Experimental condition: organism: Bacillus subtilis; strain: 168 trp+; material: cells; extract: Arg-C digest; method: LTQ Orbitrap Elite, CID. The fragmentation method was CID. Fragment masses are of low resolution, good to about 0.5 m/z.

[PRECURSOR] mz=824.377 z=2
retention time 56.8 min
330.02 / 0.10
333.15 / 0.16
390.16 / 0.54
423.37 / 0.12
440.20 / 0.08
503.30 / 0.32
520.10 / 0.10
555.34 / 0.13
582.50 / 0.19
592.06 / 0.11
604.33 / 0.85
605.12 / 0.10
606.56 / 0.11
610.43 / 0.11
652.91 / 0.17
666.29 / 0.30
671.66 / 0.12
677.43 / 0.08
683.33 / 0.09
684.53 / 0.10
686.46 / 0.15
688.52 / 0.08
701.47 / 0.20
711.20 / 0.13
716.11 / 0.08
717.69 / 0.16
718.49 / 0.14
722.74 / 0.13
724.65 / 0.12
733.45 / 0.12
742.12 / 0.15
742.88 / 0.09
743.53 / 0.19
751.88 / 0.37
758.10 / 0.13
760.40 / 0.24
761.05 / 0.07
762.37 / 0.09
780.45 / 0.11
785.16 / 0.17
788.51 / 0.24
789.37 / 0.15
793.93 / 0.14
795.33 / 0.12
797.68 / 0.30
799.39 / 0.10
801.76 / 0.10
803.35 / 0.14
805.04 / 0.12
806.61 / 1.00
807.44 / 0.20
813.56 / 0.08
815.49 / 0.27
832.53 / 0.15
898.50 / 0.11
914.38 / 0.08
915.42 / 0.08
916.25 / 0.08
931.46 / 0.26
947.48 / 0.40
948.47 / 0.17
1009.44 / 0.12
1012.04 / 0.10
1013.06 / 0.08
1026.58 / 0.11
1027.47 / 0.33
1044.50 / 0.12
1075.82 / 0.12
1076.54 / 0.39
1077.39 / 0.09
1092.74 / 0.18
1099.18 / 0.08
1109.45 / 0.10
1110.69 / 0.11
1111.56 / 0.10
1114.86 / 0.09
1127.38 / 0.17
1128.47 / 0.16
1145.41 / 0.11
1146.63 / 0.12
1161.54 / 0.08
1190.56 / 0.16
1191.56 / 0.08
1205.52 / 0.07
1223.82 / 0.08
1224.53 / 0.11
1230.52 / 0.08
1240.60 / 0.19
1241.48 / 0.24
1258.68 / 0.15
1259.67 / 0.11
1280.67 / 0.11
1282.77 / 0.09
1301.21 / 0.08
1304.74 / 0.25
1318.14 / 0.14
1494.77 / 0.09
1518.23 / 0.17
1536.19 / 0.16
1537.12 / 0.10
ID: AGGGTNNEDDLTLGGKE
Assignment confidence: 99%
Other possibilities: n/a
PTMs: none
Molecular formula: C65H106N20O30
Calculated mass: 1646.7384 Da
Matched intensity: 32%
Measured neutral mass: 1646.739 Da
Cleavage: one end was not made by the enzyme
Residues whose order the peaks leave open: A1-G2, G3-T5, G15-E17
Marked peaks: 604.33 = y6 | 390.16 = y4 | 947.48 = y9 | 1076.54 = y10 | 503.30 = y5 | 931.46 = b10 | 1304.74 = y12 | 760.40 = y15 2+ | 1240.60 = b13-H2O | 652.91 = y12 2+ | 948.47 = y9 isotope | 333.15 = y3 | 1190.56 = y11 | 1258.68 = b13 | 832.53 = y8 | 1044.50 = b11 | 1259.67 = b13 isotope | 1145.41 = b12 | 1077.39 = y10 isotope | 683.33 = b8-H2O | 440.20 = b6-H2O | 1191.56 = y11 isotope | 914.38 = b10-NH3